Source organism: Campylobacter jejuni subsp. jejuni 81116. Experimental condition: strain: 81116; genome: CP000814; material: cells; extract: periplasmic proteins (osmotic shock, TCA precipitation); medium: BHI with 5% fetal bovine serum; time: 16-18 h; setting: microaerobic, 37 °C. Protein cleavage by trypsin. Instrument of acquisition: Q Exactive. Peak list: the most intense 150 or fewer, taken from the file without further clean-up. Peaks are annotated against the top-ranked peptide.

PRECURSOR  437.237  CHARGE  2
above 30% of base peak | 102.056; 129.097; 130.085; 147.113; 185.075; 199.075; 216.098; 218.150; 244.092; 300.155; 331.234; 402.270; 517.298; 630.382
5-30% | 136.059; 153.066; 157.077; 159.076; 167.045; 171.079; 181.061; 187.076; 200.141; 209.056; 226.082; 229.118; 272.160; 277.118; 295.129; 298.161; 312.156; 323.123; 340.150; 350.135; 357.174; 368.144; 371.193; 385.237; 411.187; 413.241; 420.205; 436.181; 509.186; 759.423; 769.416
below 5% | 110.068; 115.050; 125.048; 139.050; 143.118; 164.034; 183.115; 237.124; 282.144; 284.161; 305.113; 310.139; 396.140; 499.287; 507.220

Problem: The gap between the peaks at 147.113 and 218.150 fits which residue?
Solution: The interval measures 71.037 and matches alanine (A), residue mass 71.037.

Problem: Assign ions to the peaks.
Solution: 102.06 (imm E), 130.09 (y1-NH3), 147.11 (y1), 200.14 (y2-H2O), 216.10 (a2), 218.15 (y2), 226.08 (b2-H2O), 229.12 (int. ID), 244.09 (b2), 300.16 (int. IDA), 331.23 (y3), 340.15 (b3-NH3), 357.17 (b3), 371.19 (int. DALA), 402.27 (y4), 413.24 (int. IDAL), 499.29 (y5-H2O), 517.30 (y5), 630.38 (y6), 759.42 (y7)

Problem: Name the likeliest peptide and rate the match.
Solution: NEIDALAK (very high)